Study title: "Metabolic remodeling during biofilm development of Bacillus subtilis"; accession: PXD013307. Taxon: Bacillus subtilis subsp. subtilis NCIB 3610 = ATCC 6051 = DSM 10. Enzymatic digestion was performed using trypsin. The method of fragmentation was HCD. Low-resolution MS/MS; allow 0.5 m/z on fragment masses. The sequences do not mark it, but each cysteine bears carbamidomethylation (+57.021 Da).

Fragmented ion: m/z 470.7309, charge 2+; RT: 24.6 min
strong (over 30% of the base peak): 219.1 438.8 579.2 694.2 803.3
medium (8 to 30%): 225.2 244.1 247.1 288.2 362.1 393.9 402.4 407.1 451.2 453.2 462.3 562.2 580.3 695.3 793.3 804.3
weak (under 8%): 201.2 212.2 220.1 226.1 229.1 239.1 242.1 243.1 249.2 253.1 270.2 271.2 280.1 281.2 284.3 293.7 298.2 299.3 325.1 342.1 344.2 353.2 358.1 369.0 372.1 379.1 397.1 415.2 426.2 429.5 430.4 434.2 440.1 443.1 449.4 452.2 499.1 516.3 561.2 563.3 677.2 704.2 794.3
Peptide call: M[Oxidation]VDQYLR
Probability correct: 0.98
Mods: oxidation on M1 | Molecular formula: C40H65N11O13S | Monoisotopic mass: 939.4484 Da | Share of listed intensity explained: 50% | Bond coverage: 5 of 6 | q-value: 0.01 | Protein: Phage shock protein A homolog (ydjF, P54617) | Position in protein: 28-34 | Protein's organism: Bacillus subtilis | Measured neutral mass: 939.447 Da
Fragment ions: 219.1 = a2 | 247.1 = b2 | 270.2 = y2-H2O | 288.2 = y2 | 362.1 = b3 | 434.2 = y3-NH3 | 451.2 = y3 | 452.2 = y3 isotope | 562.2 = y4-NH3 | 563.3 = y4-NH3 isotope | 579.2 = y4 | 580.3 = y4 isotope | 694.2 = y5 | 695.3 = y5 isotope | 793.3 = y6 | 794.3 = y6 isotope